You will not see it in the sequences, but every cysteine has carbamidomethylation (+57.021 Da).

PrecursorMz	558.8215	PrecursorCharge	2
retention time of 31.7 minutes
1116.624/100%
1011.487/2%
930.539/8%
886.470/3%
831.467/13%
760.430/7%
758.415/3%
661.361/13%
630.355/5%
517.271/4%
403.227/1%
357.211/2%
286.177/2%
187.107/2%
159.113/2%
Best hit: SVVAVGTEAKR (highly likely, 90%)
Formula: C47H85N15O16
Calculated monoisotopic mass: 1115.6299 Da
Mass error: -1.3 ppm
Explained intensity: 29%
Bonds covered: 4 of 10
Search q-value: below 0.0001
Protein: Cell shape-determining protein MreB (mreB, Q9RH83)
Protein positions: 50-60
Protein's organism: Pseudomonas fluorescens
Precursor neutral mass: 1115.628 Da
Labelled peaks: a2 159.11; b2 187.11; b3 286.18; b4 357.21; y6 661.36; y7 760.43; y8 831.47; y9 930.54
Likely interfering peptide: NDQQLNEVR/2 at m/z 558.27, with y3 403.23; y4 517.27; y5 630.36; y6 758.42; y7 886.47

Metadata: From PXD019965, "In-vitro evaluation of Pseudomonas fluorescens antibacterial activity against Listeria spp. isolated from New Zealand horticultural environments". Sampled organism(s): Pseudomonas fluorescens. Conditions of this sample: material: cells; medium: BHI broth; time: 24 h growth; extract: whole-cell lysate, tryptic digest. Cleaved with trypsin. MS used: TripleTOF 6600.